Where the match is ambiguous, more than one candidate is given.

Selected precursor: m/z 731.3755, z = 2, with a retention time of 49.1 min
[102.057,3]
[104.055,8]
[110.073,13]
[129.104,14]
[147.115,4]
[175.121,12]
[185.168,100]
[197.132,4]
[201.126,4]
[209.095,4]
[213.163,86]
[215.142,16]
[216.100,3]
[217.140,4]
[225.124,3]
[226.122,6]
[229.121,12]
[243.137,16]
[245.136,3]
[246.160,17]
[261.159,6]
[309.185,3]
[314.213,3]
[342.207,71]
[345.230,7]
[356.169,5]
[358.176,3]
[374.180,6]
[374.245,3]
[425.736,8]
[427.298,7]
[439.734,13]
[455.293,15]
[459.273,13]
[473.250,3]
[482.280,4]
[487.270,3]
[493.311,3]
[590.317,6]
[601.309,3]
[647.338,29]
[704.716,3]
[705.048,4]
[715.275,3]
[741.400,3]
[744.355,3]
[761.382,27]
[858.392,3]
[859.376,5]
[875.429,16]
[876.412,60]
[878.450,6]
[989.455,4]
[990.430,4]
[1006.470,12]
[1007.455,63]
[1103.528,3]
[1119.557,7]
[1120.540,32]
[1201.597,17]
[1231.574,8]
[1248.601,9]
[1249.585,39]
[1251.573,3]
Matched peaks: [(175.121, "y1 +R"), (246.160, "y2 +A"), (345.230, "y3 +V"), (459.273, "y4 +N"), (590.317, "y5 +M"), (647.338, "y6 +G"), (761.382, "y7 +N"), (876.412, "y8 +N[Deamidated]"), (1007.455, "y9 +M"), (1120.540, "y10 +L"), (1249.585, "y11 +E"), (213.163, "b2 +LV"), (342.207, "b3 +E"), (455.293, "b4 +L"), (744.355, "y7-NH3"), (990.430, "y9-NH3"), (1231.574, "y11-H2O"), (185.168, "a2"), (314.213, "a3"), (427.298, "a4"), (201.126, "VE-CO internal"), (215.142, "EL-CO internal"), (217.140, "LM-CO internal"), (229.121, "VE internal"), (243.137, "EL internal"), (245.136, "LM internal"), (356.169, "ELM-H2O internal"), (374.180, "ELM internal"), (473.250, "VELM internal"), (102.057, "imm(E)"), (104.055, "imm(M)")]
Sequences that fit:
1) LVELMN[Deamidated]NGMNVAR	confident
PTMs: deamidation on N6 | Elemental formula: C60H104N18O20S2 | Theoretical neutral mass: 1460.7116 Da | Precursor error: +17.0 ppm | Intensity explained: 78% | Cleavages seen: 11 of 12 | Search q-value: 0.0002 | From protein: Pyruvate kinase (pyk, A0A1D2LXA8) | Measured neutral mass: 1460.736 Da

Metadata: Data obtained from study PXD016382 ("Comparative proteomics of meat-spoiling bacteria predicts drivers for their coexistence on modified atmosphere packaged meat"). The enzyme used for digestion was trypsin. Instrument and fragmentation method: Q Exactive HF-X, HCD.